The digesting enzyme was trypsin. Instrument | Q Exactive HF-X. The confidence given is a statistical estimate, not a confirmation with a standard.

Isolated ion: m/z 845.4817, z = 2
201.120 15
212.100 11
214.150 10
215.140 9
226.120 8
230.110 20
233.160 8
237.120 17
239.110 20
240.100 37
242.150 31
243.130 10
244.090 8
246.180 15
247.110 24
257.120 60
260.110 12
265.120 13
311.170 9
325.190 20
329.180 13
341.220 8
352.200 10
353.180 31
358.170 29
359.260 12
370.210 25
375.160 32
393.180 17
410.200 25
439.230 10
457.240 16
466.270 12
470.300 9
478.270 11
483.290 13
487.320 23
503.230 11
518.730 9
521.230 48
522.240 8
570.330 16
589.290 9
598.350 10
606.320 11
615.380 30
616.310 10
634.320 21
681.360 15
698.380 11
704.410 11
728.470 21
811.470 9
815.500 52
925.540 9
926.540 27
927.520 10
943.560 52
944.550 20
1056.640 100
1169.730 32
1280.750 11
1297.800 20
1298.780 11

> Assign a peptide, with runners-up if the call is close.
YTQQIIQSIQQLVK
Match confidence: secure, 99%

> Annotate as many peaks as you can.
237.120 -> a2; 242.150 -> internal QI; 246.180 -> y2; 247.110 -> b2-H2O; 265.120 -> b2; 311.170 -> internal IQS-H2O; 329.180 -> internal IQS; 341.220 -> internal QLV; 358.170 -> internal TQQ; 359.260 -> y3; 370.210 -> internal QQI; 375.160 -> b3-H2O; 393.180 -> b3; 457.240 -> internal QSIQ; 470.300 -> y4-NH3; 483.290 -> internal QQII; 487.320 -> y4; 503.230 -> b4-H2O; 521.230 -> b4; 598.350 -> y5-NH3; 615.380 -> y5; 616.310 -> b5-H2O; 634.320 -> b5; 704.410 -> y12-H2O²⁺; 728.470 -> y6; 815.500 -> y7; 925.540 -> y8-H2O; 926.540 -> y8-NH3; 943.560 -> y8; 1056.640 -> y9; 1169.730 -> y10; 1280.750 -> y11-NH3; 1297.800 -> y11